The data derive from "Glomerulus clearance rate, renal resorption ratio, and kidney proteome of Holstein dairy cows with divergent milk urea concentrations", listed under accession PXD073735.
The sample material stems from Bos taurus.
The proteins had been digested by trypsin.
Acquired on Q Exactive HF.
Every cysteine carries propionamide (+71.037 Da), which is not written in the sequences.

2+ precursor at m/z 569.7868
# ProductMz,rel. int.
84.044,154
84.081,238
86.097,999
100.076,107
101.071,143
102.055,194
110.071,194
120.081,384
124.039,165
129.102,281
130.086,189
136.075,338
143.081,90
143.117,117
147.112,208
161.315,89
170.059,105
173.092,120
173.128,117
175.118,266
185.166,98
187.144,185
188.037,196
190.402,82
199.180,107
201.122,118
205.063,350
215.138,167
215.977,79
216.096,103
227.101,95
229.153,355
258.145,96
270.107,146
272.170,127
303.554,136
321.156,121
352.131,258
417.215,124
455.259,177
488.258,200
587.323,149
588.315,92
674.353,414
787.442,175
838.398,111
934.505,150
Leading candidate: GM[+15.9949]FLSVAAGNR (high, 99%)
Mods: oxidation on M2; Error: -0.9 ppm; Backbone bonds with an ion: 7 of 10; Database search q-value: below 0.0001; Taxon: Bos taurus; Measured neutral mass: 1137.559 Da; Order not shown by the fragments: G1-M2, A8-N10
Annotated peaks: {"immonium L/I": 86.097, "immonium F": 120.081, "y1": 175.118, "b2": 205.063, "internal SVA": 258.145, "b3": 352.131, "y4": 417.215, "y5": 488.258, "y6": 587.323, "y7": 674.353, "y8": 787.442, "y9": 934.505}